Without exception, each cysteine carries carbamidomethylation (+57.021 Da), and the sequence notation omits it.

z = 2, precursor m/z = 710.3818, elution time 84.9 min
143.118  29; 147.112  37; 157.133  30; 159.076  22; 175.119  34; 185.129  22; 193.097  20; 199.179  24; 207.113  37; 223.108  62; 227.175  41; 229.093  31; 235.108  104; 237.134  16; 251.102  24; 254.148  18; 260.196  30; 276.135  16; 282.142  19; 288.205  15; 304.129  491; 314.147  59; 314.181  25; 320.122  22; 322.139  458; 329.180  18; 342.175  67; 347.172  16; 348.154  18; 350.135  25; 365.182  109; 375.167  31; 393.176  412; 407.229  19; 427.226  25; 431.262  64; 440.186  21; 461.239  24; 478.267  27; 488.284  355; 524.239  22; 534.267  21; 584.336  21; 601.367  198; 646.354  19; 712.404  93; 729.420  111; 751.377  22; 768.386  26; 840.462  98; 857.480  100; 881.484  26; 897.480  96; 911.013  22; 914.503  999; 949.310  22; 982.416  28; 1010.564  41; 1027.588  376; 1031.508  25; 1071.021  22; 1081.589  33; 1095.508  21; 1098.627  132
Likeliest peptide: ASYAIGQQIGGNLK
Confidence: confident
Other contenders: none
Modifications: none
Monoisotopic mass: 1418.7518 Da
Matched intensity: 87%
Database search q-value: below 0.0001
Measured neutral mass: 1418.749 Da
Assignments: 147.112 y1+; 157.133 internal-AI-CO; 159.076 b2+; 185.129 internal-AI; 207.113 internal-YA-CO; 223.108 internal-SY-CO; 229.093 internal-GGN; 235.108 internal-YA; 251.102 internal-SY; 260.196 y2+; 304.129 b3-H2O+; 314.147 internal-GQQ; 322.139 b3+; 342.175 internal-IGGN; 365.182 a4+; 375.167 b4-H2O+; 393.176 b4+; 427.226 internal-IGQQ; 431.262 y4+; 488.284 y5+; 584.336 y6-NH3+; 601.367 y6+; 712.404 y7-NH3+; 729.420 y7+; 840.462 y8-NH3+; 857.480 y8+; 897.480 y9-NH3+; 914.503 y9+; 1010.564 y10-NH3+; 1027.588 y10+; 1081.589 y11-NH3+; 1098.627 y11+

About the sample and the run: enzyme=trypsin. Fragmentation mode: HCD.